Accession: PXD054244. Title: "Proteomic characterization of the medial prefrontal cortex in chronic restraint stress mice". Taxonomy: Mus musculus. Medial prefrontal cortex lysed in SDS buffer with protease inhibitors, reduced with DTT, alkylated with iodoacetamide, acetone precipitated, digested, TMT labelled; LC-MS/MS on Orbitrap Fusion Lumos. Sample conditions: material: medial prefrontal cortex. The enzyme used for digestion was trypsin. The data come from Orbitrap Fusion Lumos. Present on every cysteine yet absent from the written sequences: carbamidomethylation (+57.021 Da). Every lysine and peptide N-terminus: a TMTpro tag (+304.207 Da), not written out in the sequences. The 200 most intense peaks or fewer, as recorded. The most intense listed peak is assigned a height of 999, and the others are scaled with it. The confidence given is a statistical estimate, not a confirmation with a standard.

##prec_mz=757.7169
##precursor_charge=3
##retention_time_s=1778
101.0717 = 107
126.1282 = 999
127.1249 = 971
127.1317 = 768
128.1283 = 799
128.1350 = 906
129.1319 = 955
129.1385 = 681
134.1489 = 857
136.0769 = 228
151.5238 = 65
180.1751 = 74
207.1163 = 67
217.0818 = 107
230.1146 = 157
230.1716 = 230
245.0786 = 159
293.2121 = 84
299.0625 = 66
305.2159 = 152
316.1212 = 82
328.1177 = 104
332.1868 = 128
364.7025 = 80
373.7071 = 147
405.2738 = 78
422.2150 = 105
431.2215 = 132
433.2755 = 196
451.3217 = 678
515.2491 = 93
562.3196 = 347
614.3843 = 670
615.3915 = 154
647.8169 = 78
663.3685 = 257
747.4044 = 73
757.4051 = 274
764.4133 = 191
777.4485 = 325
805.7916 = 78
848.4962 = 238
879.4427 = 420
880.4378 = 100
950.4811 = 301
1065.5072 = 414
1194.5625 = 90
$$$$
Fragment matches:
126.1282	reporter
127.1249	reporter
129.1319	reporter
128.1350	reporter
134.1489	reporter
128.1283	reporter
127.1317	reporter
129.1385	reporter
451.3217	y1
614.3843	y2
879.4427	b5
1065.5072	b7
562.3196	b2
777.4485	y3
950.4811	b6
663.3685	b3
848.4962	y4
136.0769	imm Y
433.2755	b1
764.4133	b4
245.0786	int(DE)
230.1146	int(TQ)
615.3915	y2 13C
305.2159	tag ion
101.0717	imm Q
217.0818	int(TD)
1194.5625	b8
Peptide call: QETTDADETQAYYK (near certain, 99%)
Modified residues: only the fixed ones
Elemental formula: C86[13C]14H153N19[15N]4O36
Theoretical neutral mass: 2270.1200 Da
Precursor error: +3.9 ppm
Explained intensity: 85%
Cleavages seen: 12 of 13
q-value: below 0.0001
Protein: Ermin (Ermn, Q5EBJ4)
Protein positions: 31-44